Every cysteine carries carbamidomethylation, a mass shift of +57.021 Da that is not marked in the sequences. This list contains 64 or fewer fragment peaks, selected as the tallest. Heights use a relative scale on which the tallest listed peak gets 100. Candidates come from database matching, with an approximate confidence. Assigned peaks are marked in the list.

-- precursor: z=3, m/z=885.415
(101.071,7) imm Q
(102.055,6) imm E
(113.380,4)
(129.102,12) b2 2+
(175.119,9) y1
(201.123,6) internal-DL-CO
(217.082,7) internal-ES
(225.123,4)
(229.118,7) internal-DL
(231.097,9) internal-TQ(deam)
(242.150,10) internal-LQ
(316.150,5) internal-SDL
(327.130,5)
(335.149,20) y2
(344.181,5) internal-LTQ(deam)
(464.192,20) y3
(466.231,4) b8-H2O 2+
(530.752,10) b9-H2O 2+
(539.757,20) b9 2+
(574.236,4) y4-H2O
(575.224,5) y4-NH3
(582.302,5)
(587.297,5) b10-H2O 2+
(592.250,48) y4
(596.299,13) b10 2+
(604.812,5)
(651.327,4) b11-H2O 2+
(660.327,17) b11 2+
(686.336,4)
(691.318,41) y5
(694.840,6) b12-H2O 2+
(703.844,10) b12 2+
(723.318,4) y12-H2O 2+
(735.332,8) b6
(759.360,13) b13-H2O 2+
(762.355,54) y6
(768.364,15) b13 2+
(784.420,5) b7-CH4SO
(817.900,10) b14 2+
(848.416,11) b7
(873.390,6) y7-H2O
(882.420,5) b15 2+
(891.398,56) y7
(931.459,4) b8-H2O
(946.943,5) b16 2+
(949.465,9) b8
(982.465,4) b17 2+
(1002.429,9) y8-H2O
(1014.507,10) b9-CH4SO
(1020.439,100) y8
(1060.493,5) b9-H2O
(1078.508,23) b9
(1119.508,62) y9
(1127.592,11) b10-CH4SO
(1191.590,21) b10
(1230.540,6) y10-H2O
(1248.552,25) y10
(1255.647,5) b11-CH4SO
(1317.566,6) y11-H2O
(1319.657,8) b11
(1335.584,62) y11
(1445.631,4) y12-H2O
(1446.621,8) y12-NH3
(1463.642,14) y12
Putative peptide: KKM(ox)ESDLTQ(deam)LQSEVEEAVQECR
Chance of being right: 99%
Not ruled out: none
Modified residues: oxidation on M3 and deamidation on Q9
Theoretical neutral mass: 2653.2211 Da
Backbone bonds with an ion: 17 of 21
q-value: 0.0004
Neutral mass: 2653.223 Da
Order taken from the database: M3-D6

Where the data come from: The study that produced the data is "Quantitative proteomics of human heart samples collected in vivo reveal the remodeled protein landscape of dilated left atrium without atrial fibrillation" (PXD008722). The sample is from Homo sapiens. Sample conditions: material: right atrium biopsy; clinical group: mitral valve regurgitation; fraction: 10. Protease: trypsin. Peptides were fragmented with HCD and the spectra were recorded on Q Exactive.